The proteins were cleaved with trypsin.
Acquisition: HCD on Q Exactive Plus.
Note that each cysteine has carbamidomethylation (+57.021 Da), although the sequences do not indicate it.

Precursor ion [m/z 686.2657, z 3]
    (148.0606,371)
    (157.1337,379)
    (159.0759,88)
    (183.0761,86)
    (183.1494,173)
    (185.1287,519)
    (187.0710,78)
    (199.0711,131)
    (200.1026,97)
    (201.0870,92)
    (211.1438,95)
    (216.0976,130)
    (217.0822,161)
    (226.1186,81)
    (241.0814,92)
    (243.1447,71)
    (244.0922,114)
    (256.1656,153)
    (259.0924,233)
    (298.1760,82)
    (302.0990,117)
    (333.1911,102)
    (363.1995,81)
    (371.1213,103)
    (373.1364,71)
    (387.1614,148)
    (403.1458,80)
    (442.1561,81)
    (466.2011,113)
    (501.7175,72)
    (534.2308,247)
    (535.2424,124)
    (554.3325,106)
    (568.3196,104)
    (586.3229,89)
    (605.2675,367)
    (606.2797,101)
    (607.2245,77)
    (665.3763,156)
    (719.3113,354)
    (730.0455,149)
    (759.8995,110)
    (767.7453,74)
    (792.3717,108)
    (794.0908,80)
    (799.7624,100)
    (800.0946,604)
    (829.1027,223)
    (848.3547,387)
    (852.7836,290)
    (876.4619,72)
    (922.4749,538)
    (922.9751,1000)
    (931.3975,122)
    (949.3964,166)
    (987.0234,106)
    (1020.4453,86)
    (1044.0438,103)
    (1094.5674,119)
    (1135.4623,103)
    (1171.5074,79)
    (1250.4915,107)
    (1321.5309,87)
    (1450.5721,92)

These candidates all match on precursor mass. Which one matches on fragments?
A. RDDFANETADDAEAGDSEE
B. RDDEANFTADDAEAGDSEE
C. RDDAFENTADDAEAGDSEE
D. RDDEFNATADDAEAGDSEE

Chosen: A (RDDFANETADDAEAGDSEE).

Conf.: 99%
Peak assignments:
m/z 848.3547: b7+
m/z 148.0606: y1+
m/z 605.2675: b5+
m/z 719.3113: b6+
m/z 534.2308: b4+
m/z 259.0924: y2-H2O+
m/z 949.3964: b8+
m/z 387.1614: b3+
m/z 931.3975: b8-H2O+
m/z 302.0990: ADD internal
m/z 244.0922: AGD internal
m/z 466.2011: b8-H2O++
m/z 1250.4915: b11+
m/z 1135.4623: b10+
m/z 1450.5721: b13+
m/z 1321.5309: b12+
m/z 1020.4453: b9+
m/z 403.1458: TADD internal
m/z 607.2245: y6+
m/z 501.7175: b9-H2O++
m/z 373.1364: ADDA internal
Looks chimeric with: LAASPLTNKPQTPSRPASEQPPAQPR (4+, m/z 685.62): b2+ 185.1287, b3+ 256.1656, y5+ 568.3196, y6+ 665.3763, y8+ 922.4749